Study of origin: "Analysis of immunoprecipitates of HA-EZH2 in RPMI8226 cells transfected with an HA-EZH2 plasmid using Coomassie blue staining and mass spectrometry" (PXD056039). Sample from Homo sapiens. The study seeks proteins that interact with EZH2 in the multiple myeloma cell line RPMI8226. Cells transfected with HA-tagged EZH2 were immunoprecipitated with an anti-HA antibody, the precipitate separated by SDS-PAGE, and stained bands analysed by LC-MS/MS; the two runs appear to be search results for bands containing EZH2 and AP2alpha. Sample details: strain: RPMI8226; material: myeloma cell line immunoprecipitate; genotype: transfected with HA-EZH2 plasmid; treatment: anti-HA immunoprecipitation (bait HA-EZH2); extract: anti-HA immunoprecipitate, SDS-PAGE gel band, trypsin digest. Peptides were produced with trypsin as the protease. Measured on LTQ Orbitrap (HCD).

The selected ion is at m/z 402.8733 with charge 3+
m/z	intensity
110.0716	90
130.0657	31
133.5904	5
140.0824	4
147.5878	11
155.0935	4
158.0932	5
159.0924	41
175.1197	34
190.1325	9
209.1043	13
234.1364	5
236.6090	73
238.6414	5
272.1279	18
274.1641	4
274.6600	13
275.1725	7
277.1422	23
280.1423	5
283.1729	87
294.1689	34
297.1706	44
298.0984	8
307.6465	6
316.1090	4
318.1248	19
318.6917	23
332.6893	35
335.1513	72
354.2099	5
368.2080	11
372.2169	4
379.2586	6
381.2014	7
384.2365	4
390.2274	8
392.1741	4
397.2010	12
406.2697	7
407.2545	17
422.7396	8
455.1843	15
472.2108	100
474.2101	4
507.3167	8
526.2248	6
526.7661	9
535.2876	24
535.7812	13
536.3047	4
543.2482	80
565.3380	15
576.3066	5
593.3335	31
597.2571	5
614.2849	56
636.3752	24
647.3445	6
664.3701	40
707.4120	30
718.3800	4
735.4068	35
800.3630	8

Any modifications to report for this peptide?
Modified: yes (carbamidomethylation on C8).

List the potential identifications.
HRLWAAHC(+57.02)R (99%)

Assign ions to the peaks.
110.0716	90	imm. H
130.0657	31	unknown
133.5904	5	unknown
140.0824	4	unknown
147.5878	11	b2++
155.0935	4	unknown
158.0932	5	y1-NH3
159.0924	41	imm. W
175.1197	34	y1
190.1325	9	unknown
209.1043	13	internal-AH
234.1364	5	unknown
236.6090	73	y3++
238.6414	5	unknown
272.1279	18	y4++
274.1641	4	unknown
274.6600	13	unknown
275.1725	7	unknown
277.1422	23	b2-NH3
280.1423	5	internal-AAH
283.1729	87	unknown
294.1689	34	b2
297.1706	44	b4++
298.0984	8	internal-HC(+57.02)
307.6465	6	y5++
316.1090	4	unknown
318.1248	19	y2-NH3
318.6917	23	unknown
332.6893	35	b5++
335.1513	72	y2
354.2099	5	unknown
368.2080	11	b6++
372.2169	4	unknown
379.2586	6	a3
381.2014	7	unknown
384.2365	4	unknown
390.2274	8	b3-NH3
392.1741	4	y6-NH3++
397.2010	12	prec-NH3+++
406.2697	7	unknown
407.2545	17	b3
422.7396	8	unknown
455.1843	15	y3-NH3
472.2108	100	y3
474.2101	4	unknown
507.3167	8	unknown
526.2248	6	y4-NH3
526.7661	9	y8-NH3++
535.2876	24	unknown
535.7812	13	unknown
536.3047	4	unknown
543.2482	80	y4
565.3380	15	a4
576.3066	5	b4-NH3
593.3335	31	b4
597.2571	5	y5-NH3
614.2849	56	y5
636.3752	24	a5
647.3445	6	b5-NH3
664.3701	40	b5
707.4120	30	a6
718.3800	4	b6-NH3
735.4068	35	b6
800.3630	8	y6

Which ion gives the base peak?
m/z 472.2108 is identified as y3, representing the last 3 residues (HCR), charge 1+.

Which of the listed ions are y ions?
y1, y2, y3, y4, y5 and y6.

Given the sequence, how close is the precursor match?
-0.7 ppm, based on a calculated m/z of 402.8736.